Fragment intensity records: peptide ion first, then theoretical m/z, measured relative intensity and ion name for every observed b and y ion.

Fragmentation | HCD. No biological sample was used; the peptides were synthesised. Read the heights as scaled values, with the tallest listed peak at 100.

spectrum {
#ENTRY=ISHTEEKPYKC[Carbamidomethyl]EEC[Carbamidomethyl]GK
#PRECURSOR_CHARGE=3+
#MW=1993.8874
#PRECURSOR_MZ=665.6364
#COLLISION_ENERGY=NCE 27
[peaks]
[201.123, 6] b2
[338.182, 26] b3
[364.165, 12] y3
[439.230, 10] b4
[455.691, 7] y7^2
[585.750, 28] y9^2
[607.314, 20] b10^2
[649.797, 27] y10^2
[697.315, 16] b6
[714.318, 21] y11^2
[751.851, 6] b12^2
[778.840, 44] y12^2
[782.281, 20] y6
[816.372, 11] b13^2
[829.363, 100] y13^2
[897.893, 31] y14^2
[910.376, 10] y7
[924.898, 11] b15^2
[941.409, 23] y15^2
[1170.492, 13] y9
}

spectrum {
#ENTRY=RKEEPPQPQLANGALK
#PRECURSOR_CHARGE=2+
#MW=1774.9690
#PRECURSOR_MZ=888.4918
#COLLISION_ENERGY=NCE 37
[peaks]
[147.113, 38] y1
[260.197, 45] y2
[388.255, 44] y4
[481.756, 24] b8^2
[543.289, 82] b4
[545.786, 46] b9^2
[637.846, 40] b11^2
[723.378, 29] b13^2
[737.394, 32] b6
[865.453, 100] b7
[911.531, 29] y9
[1090.564, 34] b9
[1274.685, 33] b11
}

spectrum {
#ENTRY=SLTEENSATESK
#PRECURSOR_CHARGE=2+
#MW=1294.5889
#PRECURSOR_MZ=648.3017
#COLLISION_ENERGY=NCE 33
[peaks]
[147.113, 8] y1
[201.123, 74] b2
[234.145, 34] y2
[302.171, 22] b3
[363.187, 15] y3
[431.214, 3] b4
[433.199, 1] y8^2
[464.235, 31] y4
[497.720, 1] y9^2
[535.272, 21] y5
[548.244, 9] y10^2
[560.256, 2] b5
[604.786, 1] y11^2
[622.304, 31] y6
[736.347, 52] y7
[865.390, 89] y8
[994.432, 53] y9
[1095.480, 100] y10
}

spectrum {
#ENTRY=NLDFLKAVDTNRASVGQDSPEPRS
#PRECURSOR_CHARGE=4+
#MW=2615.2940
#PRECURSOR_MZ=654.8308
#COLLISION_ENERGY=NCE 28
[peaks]
[106.050, 12] y1
[228.134, 16] b2
[293.153, 50] y5^2
[336.669, 14] y6^2
[343.161, 8] b3
[359.204, 40] y3
[488.246, 8] y4
[490.230, 6] b4
[585.299, 100] y5
[648.997, 14] b18^3
[672.331, 28] y6
[678.008, 15] b19^3
[729.889, 6] b13^2
[773.405, 12] b14^2
[787.358, 23] y7
[797.063, 35] y22^3
[822.939, 29] b15^2
[851.450, 19] b16^2
[858.401, 10] y16^2
[907.935, 7] y17^2
[915.479, 12] b17^2
[972.992, 31] b18^2
[1007.501, 8] y19^2
[1016.508, 18] b19^2
}

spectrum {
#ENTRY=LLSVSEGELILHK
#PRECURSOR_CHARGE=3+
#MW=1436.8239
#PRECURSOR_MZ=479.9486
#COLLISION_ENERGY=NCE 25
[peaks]
[147.113, 4] y1
[227.175, 25] b2
[284.172, 5] y2
[312.216, 1] y5^2
[314.207, 3] b3
[397.256, 6] y3
[405.248, 2] y7^2
[469.769, 1] y8^2
[510.340, 4] y4
[513.285, 26] y9^2
[562.819, 9] y10^2
[606.335, 100] y11^2
[623.424, 4] y5
[662.877, 24] y12^2
[752.466, 1] y6
[809.488, 8] y7
[815.415, 2] b8
[928.499, 1] b9
[938.531, 3] y8
[1025.563, 16] y9
[1124.631, 1] y10
}

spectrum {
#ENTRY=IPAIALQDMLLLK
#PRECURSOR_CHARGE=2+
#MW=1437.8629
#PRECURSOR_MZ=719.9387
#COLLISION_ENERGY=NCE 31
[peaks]
[147.113, 14] y1
[211.144, 28] b2
[260.197, 21] y2
[282.181, 88] b3
[373.281, 16] y3
[395.265, 15] b4
[466.302, 25] b5
[486.365, 7] y4
[487.291, 2] y8^2
[579.386, 5] b6
[617.405, 16] y5
[663.397, 83] y12^2
[707.445, 2] b7
[732.432, 18] y6
[822.472, 8] b8
[860.491, 38] y7
[953.512, 21] b9
[973.575, 58] y8
[1044.612, 100] y9
[1066.597, 17] b10
[1157.696, 39] y10
[1179.681, 5] b11
[1228.733, 46] y11
[1325.786, 13] y12
}

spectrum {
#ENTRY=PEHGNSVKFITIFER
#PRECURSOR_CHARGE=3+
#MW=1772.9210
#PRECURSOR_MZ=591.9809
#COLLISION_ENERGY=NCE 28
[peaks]
[175.119, 16] y1
[227.103, 16] b2
[304.162, 2] y2
[311.633, 5] b6^2
[364.162, 6] b3
[425.214, 12] b8^2
[451.230, 19] y3
[463.261, 2] y7^2
[498.749, 40] b9^2
[527.308, 16] y8^2
[535.226, 3] b5
[555.291, 29] b10^2
[564.314, 30] y4
[605.814, 7] b11^2
[622.258, 13] b6
[665.362, 100] y5
[677.380, 2] y11^2
[705.891, 29] y12^2
[721.326, 38] b7
[774.420, 77] y13^2
[778.446, 56] y6
[838.941, 18] y14^2
[849.421, 14] b8
[925.514, 62] y7
[1053.609, 17] y8
[1109.574, 2] b10
}

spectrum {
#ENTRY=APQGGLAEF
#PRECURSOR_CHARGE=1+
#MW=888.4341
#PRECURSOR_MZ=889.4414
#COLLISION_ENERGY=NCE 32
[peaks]
[166.086, 2] y1
[169.097, 19] b2
[295.129, 6] y2
[297.156, 20] b3
[354.177, 28] b4
[411.199, 46] b5
[524.283, 100] b6
[593.293, 5] y6
[595.320, 52] b7
[721.352, 7] y7
[724.362, 49] b8
[818.404, 43] y8
}

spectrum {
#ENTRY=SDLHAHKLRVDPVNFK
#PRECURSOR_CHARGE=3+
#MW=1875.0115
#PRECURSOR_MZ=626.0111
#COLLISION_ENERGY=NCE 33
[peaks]
[147.113, 100] y1
[203.066, 7] b2
[294.181, 34] y2
[408.224, 16] y3
[453.209, 23] b4
[524.246, 15] b5
[604.345, 57] y5
[608.364, 8] y10^2
[636.844, 66] b11^2
[676.893, 32] y11^2
[685.370, 15] b12^2
[712.412, 58] y12^2
[734.905, 20] b13^2
[780.942, 17] y13^2
[791.926, 45] b14^2
[865.460, 11] b15^2
}

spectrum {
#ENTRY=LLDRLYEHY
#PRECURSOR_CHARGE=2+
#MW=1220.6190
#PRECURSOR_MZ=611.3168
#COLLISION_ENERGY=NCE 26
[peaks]
[182.081, 8] y1
[227.175, 3] b2
[319.140, 30] y2
[342.202, 1] b3
[440.719, 8] y6^2
[448.183, 6] y3
[452.250, 2] b7^2
[498.233, 2] y7^2
[498.303, 3] b4
[520.780, 100] b8^2
[554.775, 6] y8^2
[724.330, 2] y5
[774.451, 14] b6
[880.431, 2] y6
[903.493, 80] b7
[995.458, 8] y7
[1040.552, 8] b8
[1108.542, 2] y8
}

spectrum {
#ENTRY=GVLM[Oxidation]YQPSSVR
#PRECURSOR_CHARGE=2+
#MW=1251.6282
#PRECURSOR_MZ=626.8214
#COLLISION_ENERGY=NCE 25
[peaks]
[157.097, 6] b2
[175.119, 5] y1
[270.181, 18] b3
[274.187, 3] y2
[337.185, 1] y6^2
[361.219, 3] y3
[417.217, 18] b4
[418.717, 1] y7^2
[448.251, 3] y4
[492.234, 20] y8^2
[545.304, 100] y5
[548.776, 72] y9^2
[580.280, 11] b5
[598.311, 2] y10^2
[673.363, 31] y6
[708.339, 18] b6
[805.391, 1] b7
[836.426, 57] y7
[892.423, 1] b8
[979.455, 1] b9
[983.461, 23] y8
[1078.524, 1] b10
[1096.546, 7] y9
}